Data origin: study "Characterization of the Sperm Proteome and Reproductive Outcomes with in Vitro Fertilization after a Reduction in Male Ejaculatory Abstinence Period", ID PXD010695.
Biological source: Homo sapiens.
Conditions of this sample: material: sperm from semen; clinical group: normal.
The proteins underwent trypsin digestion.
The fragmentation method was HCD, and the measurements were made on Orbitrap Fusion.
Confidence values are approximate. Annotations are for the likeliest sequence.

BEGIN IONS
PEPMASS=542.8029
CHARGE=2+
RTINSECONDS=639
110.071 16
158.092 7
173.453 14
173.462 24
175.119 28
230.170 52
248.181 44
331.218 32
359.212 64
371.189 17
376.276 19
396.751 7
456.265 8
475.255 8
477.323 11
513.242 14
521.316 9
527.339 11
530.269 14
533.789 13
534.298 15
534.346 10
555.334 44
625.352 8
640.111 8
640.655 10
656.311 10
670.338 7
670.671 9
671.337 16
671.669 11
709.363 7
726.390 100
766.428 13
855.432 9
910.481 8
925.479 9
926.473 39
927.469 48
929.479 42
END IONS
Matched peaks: 158.092 (y1-NH3); 175.119 (y1); 230.170 (tag ion); 331.218 (a1); 359.212 (b1); 456.265 (b2); 513.242 (y5-NH3); 527.339 (a3); 530.269 (y5); 555.334 (b3); 709.363 (y7-NH3); 726.390 (y7); 766.428 (b5); 910.481 (b7)
Likeliest peptide: (+229.16)-EPVPNSGR [0.98]
Chemical formula: C43[13C]4H78N13[15N]O15
Theoretical neutral mass: 1083.5876 Da
Bonds covered: 5 of 7
Neutral mass: 1083.591 Da
Stretches of unproven order: P4-N5, S6-G7